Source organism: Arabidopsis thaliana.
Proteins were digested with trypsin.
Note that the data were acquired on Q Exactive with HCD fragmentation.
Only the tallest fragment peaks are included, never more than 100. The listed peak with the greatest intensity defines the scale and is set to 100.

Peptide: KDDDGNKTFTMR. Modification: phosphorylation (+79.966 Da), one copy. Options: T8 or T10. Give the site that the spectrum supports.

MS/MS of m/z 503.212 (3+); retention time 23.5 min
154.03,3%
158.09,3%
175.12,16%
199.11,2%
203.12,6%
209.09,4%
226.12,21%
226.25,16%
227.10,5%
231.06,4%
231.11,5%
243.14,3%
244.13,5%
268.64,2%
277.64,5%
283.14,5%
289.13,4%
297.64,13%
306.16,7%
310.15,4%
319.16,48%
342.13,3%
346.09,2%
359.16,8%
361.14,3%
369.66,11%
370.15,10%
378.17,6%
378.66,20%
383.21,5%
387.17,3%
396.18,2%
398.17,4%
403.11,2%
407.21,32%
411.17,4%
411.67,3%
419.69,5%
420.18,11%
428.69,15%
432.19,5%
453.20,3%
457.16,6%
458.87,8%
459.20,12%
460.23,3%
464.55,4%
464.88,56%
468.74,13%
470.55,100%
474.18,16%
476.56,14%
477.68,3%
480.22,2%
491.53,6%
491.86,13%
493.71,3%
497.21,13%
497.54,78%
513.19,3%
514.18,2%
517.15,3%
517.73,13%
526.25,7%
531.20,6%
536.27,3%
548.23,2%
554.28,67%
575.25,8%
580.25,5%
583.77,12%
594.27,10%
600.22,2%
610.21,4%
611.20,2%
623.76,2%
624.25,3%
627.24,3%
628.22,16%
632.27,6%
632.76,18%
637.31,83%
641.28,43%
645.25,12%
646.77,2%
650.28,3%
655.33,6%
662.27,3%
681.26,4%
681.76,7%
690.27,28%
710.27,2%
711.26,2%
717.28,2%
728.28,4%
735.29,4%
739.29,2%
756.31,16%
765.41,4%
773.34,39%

T8 bears the modification, and the peptide is KDDDGNKT[Phospho]FTMR. The assignment to T8 agrees with y4^2+ at 277.64, y3 at 407.21 and y4 at 554.28, while the assignment to T10 does not.

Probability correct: 99%
Interpreted peaks: y1-17 at 158.09, y1 at 175.12, b2-18 at 226.12, b2-17 at 227.10, int DD at 231.06, int NK at 243.14, b2 at 244.13, y4-18^2+ at 268.64, y4^2+ at 277.64, y2-17 at 289.13, y2 at 306.16, y5-98^2+ at 319.16, b3-17 at 342.13, int DDD at 346.09, b3 at 359.16, b7-18^2+ at 378.17, b7-17^2+ at 378.66, y6-98^2+ at 383.21, b7^2+ at 387.17, int DDDG at 403.11, y3 at 407.21, b8-98^2+ at 428.69, y6^2+ at 432.19, b4-17 at 457.16, y8-98^2+ at 468.74, prec-98^3+ at 470.55, b4 at 474.18, b8^2+ at 477.68, prec-18^3+ at 497.21, prec-17^3+ at 497.54, b5-18 at 513.19, b5-17 at 514.18, y8^2+ at 517.73, y9-98^2+ at 526.25, b5 at 531.20, y4-18 at 536.27, y4 at 554.28, y10-98^2+ at 583.77, b6-18 at 627.24, b6-17 at 628.22, y5-98 at 637.31, y11-98^2+ at 641.28, b6 at 645.25, y11-18^2+ at 681.26, y11-17^2+ at 681.76, y11^2+ at 690.27, y5-18 at 717.28, y5 at 735.29, b7-17 at 756.31, y6-98 at 765.41, b7 at 773.34